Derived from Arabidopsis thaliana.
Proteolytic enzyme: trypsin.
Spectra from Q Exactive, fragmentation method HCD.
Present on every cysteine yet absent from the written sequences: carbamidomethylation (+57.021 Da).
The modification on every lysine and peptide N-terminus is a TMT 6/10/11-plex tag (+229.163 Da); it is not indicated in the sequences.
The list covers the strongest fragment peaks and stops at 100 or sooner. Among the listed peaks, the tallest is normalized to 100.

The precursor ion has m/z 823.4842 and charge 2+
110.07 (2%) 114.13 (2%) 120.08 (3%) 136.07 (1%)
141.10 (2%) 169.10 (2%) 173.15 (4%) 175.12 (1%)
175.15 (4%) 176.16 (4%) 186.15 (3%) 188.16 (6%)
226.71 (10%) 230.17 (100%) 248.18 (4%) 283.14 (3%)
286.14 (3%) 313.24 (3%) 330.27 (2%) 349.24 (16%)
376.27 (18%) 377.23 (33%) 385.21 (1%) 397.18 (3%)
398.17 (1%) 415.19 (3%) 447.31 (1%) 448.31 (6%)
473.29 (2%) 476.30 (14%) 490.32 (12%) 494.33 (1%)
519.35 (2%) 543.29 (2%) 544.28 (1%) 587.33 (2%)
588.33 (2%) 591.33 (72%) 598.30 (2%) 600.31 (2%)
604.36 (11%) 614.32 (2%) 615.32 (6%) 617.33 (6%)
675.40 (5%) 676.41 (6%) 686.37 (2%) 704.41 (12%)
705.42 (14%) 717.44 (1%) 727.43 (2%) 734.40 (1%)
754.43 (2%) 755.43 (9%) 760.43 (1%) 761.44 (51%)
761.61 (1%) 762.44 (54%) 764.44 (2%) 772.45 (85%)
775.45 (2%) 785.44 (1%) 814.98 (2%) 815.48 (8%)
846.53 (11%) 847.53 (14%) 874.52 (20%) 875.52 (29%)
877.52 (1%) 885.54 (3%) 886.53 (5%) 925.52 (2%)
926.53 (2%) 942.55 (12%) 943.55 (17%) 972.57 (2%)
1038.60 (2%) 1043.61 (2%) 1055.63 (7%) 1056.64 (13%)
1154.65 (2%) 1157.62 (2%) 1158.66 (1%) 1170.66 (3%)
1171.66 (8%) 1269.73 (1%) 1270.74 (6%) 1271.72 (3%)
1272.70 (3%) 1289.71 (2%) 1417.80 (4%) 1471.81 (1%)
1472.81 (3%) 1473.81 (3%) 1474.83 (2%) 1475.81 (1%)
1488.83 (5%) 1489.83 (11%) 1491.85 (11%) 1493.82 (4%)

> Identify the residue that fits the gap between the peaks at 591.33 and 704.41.
They sit 113.08 apart, and that matches leucine or isoleucine (L/I) (residue mass 113.08).

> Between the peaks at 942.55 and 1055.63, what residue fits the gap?
The two peaks differ by 113.08; this matches leucine or isoleucine (L/I), residue mass 113.08.

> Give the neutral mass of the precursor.
Neutral mass = 2 × (m/z − 1.00728) = 1644.954 Da.

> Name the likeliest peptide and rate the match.
#1 FVDIGIPANNK | 0.99

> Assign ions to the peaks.
| m/z | ion |
|---|---|
| 120.08 | F immonium |
| 141.10 | internal PA-CO |
| 169.10 | internal PA |
| 230.17 | whole tag |
| 283.14 | internal PAN |
| 286.14 | internal DIG |
| 349.24 | a(1) |
| 376.27 | y(1) |
| 377.23 | b(1) |
| 385.21 | internal VDIG |
| 397.18 | internal PANN |
| 448.31 | a(2) |
| 473.29 | y(2)-NH3 |
| 476.30 | b(2) |
| 490.32 | y(2) |
| 587.33 | y(3)-NH3 |
| 591.33 | b(3) |
| 604.36 | y(3) |
| 675.40 | y(4) |
| 676.41 | a(4) |
| 704.41 | b(4) |
| 755.43 | y(5)-NH3 |
| 761.44 | b(5) |
| 772.45 | y(5) |
| 846.53 | a(6) |
| 874.52 | b(6) |
| 885.54 | y(6) |
| 925.52 | y(7)-NH3 |
| 926.53 | y(7)-NH3 13C |
| 942.55 | y(7) |
| 1038.60 | y(8)-NH3 |
| 1055.63 | y(8) |
| 1170.66 | y(9) |
| 1269.73 | y(10) |